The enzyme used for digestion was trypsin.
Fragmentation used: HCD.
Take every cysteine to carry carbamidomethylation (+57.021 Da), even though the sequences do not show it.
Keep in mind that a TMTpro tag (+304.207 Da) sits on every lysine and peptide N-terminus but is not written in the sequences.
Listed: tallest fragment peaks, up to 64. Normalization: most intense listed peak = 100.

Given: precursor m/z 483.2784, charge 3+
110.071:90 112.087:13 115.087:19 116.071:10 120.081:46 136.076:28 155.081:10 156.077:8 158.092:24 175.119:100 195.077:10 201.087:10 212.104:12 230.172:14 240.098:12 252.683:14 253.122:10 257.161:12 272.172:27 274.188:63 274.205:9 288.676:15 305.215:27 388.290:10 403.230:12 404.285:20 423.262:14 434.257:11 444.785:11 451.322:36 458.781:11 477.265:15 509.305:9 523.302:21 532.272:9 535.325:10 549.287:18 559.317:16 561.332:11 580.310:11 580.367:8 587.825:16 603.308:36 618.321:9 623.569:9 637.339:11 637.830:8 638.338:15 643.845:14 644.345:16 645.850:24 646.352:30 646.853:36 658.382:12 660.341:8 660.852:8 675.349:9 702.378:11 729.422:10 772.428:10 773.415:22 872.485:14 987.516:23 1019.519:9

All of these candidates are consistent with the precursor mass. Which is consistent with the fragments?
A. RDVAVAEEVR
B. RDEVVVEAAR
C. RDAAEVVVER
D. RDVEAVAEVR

A, sequence RDVAVAEEVR. b and y ion matches: 14 for A, 4 for B, 6 for C and 9 for D.

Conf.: 0.99
Ion assignments: y1 = 175.119 | y2 = 274.188 | y5 = 603.308 | whole tag = 305.215 | y1-NH3 = 158.092 | y9 = 987.516 | y7 = 773.415 | b7++ = 523.302 | b2-NH3 = 559.317 | b8++ = 587.825 | b2++ = 288.676 | y8 = 872.485 | b5++ = 423.262 | imm. R-NH3 = 112.087 | b3-NH3 = 658.382 | y3 = 403.230 | y2-NH3 = 257.161 | b6++ = 458.781 | y6 = 702.378 | b4-NH3 = 729.422 | y4 = 532.272